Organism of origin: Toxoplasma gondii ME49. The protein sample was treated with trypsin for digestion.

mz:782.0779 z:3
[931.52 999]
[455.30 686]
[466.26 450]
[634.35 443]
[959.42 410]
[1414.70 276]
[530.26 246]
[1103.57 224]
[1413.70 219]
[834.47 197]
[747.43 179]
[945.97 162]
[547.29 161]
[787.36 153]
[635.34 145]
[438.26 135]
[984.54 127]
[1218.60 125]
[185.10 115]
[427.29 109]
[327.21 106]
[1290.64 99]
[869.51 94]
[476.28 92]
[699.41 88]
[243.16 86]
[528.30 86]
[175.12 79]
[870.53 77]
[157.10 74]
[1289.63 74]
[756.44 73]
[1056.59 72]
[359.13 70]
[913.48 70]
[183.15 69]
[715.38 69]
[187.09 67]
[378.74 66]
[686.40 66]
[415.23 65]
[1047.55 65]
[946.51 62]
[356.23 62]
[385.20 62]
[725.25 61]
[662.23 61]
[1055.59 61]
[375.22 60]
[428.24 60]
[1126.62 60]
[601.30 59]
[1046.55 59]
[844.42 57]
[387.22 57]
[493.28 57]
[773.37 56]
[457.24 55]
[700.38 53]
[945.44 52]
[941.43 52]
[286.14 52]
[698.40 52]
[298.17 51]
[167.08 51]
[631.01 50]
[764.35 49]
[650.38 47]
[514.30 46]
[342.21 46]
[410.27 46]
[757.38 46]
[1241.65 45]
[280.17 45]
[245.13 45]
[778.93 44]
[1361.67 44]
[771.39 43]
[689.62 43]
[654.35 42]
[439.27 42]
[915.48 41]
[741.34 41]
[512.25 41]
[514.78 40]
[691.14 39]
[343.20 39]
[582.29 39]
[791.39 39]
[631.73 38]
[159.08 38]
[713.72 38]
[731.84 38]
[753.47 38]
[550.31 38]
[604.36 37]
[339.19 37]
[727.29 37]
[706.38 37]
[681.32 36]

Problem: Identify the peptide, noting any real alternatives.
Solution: KNIVPFGLDAADGDPSLSATTVR
Estimated confidence: near certain, 99%

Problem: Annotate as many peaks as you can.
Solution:
m/z 159.08: internal SA
m/z 175.12: y1
m/z 245.13: internal PF
m/z 286.14: internal GLD
m/z 356.23: b3
m/z 415.23: internal PFGL
m/z 455.30: b4
m/z 466.26: y9 2+
m/z 476.28: y4
m/z 514.78: y10-H2O 2+
m/z 530.26: internal PFGLD
m/z 601.30: internal PFGLDA
m/z 634.35: y6
m/z 747.43: y7
m/z 756.44: b7
m/z 834.47: y8
m/z 931.52: y9
m/z 984.54: b9
m/z 1046.55: y10
m/z 1047.55: y10 isotope
m/z 1055.59: b10
m/z 1056.59: b10 isotope
m/z 1103.57: y11
m/z 1126.62: b11
m/z 1218.60: y12
m/z 1241.65: b12
m/z 1289.63: y13
m/z 1290.64: y13 isotope
m/z 1413.70: b14
m/z 1414.70: b14 isotope